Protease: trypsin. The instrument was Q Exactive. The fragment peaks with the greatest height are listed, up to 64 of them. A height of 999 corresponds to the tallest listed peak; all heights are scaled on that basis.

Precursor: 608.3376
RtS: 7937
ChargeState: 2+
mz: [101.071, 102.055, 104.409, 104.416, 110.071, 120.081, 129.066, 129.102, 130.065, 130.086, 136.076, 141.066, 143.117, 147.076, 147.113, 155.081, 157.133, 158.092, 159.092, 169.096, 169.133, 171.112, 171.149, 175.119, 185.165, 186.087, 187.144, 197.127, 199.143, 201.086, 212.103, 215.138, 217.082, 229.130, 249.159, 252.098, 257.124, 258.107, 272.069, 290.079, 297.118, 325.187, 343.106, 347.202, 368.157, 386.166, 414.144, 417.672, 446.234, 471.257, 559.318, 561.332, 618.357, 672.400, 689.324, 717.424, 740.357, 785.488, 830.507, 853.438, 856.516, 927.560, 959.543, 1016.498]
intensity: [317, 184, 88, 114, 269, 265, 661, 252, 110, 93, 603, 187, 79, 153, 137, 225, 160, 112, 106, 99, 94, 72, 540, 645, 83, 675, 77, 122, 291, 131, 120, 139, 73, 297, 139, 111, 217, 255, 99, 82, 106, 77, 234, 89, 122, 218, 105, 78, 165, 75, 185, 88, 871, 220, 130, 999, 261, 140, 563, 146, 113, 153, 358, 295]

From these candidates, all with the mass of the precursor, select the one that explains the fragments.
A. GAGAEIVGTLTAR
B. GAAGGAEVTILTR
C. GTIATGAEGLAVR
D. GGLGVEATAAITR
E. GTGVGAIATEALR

Pick A, GAGAEIVGTLTAR. Matches among the b and y ions: 11 for A, 4 for B, 1 for C, 1 for D and 1 for E.

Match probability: 0.99
Fragment matches: 717.424 [y7] | 618.357 [y6] | 186.087 [b3] | 129.066 [b2] | 175.119 [y1] | 830.507 [y8] | 959.543 [y9] | 101.071 [a2] | 229.130 [y2-NH3] | 258.107 [internal GAE] | 386.166 [b5] | 257.124 [b4] | 102.055 [immonium E] | 215.138 [internal TL] | 201.086 [internal AE] | 197.127 [internal TL-H2O] | 368.157 [b5-H2O] | 158.092 [a3] | 347.202 [y3] | 561.332 [y5] | 187.144 [internal TL-CO]